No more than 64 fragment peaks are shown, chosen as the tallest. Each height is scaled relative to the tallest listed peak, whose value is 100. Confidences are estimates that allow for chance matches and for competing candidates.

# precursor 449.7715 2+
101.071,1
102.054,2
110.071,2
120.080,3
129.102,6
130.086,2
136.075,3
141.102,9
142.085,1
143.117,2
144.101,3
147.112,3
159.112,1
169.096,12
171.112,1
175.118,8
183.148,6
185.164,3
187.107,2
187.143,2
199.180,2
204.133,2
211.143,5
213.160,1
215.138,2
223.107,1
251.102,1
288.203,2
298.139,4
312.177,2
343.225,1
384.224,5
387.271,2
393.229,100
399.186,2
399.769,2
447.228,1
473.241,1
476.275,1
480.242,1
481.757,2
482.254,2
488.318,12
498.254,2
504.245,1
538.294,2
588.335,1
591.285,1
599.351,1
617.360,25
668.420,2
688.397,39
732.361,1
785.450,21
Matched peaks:
- y(1), 175.118
- y(2), 288.203
- y(3), 387.271
- y(4), 488.318
- y(5), 617.360
- y(6), 688.397
- y(7), 785.450
- y(7)^2, 393.229
- b(2), 211.143
- y(5)-18, 599.351
- y(7)-18^2, 384.224
- a(2), 183.148
- int(PA-28), 141.102
- int(PA), 169.096
- int(VI-28), 185.164
- int(VI), 213.160
- int(PAE), 298.139
- int(PAET), 399.186
- int(PAETV), 498.254
- immonium E, 102.054
Top candidate: IPAETVIR (99%)
Mods: none; Elemental formula: C40H71N11O12; Calculated monoisotopic mass: 897.5284 Da; Cleavages seen: 7 of 7; Precursor neutral mass: 897.528 Da; Residues the ladder does not order: none

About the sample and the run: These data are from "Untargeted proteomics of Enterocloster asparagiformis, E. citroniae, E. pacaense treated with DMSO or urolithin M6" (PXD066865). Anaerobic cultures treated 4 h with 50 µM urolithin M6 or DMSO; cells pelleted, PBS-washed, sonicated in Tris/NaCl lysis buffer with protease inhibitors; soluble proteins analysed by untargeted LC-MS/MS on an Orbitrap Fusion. Protease for the digest: trypsin. Instrument = Orbitrap Fusion.